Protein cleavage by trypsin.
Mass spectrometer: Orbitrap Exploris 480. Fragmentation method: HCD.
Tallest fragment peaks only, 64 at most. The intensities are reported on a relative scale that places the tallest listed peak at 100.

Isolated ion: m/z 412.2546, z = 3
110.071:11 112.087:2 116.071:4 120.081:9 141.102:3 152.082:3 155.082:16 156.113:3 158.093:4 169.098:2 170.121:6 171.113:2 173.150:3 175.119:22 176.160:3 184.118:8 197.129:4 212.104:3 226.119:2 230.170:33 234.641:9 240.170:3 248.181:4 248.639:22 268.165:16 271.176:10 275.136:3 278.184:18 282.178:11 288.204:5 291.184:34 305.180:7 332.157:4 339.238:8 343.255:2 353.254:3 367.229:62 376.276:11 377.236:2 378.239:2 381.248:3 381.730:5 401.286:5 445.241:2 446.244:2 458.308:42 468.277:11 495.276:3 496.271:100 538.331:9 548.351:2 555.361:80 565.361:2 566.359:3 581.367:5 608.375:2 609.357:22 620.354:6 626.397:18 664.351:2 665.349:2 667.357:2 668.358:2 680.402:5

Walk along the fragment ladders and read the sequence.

With a charge of 3+, the precursor at m/z 412.2546 amounts to 1233.742 Da as a neutral molecule.

The y-ion series, read from the C-terminus, with a start of 19.018 (water plus a proton):
y1 175.119: +156.101 = R
y2 288.204: +113.085 = L/I
y3 401.286: +113.082 = L/I
y4 458.308: +57.022 = G
y5 555.361: +97.053 = P
y6 626.397: +71.036 = A
The whole peptide (MH+) lies 608.35 above the last y ion, matching residues left unassigned

b ladder, starting at 1.007 for a proton, read from the N-terminus:
b1 367.229: +366.222 = H with the terminal +229.16
b2 496.271: +129.042 = E
b3 609.357: +113.086 = L/I

The sequence assigned to this spectrum is (+229.16)-HEIAPGIIR, and its computed mass is 1233.740 Da. The mass differences alone cannot distinguish L from I.

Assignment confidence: near certain
Peak identities: 110.07 [H immonium] | 112.09 [R-NH3 immonium] | 141.10 [int AP-CO] | 155.08 [int PG] | 158.09 [y1-NH3] | 169.10 [int AP] | 171.11 [int GI] | 175.12 [y1] | 184.12 [b1^2+] | 226.12 [int APG] | 230.17 [whole tag] | 248.64 [b2^2+] | 268.17 [int PGI] | 271.18 [y2-NH3] | 278.18 [y5^2+] | 288.20 [y2] | 305.18 [b3^2+] | 339.24 [a1] | 367.23 [b1] | 381.25 [int PGII] | 401.29 [y3] | 458.31 [y4] | 468.28 [a2] | 496.27 [b2] | 538.33 [y5-NH3] | 555.36 [y5] | 609.36 [b3] | 626.40 [y6]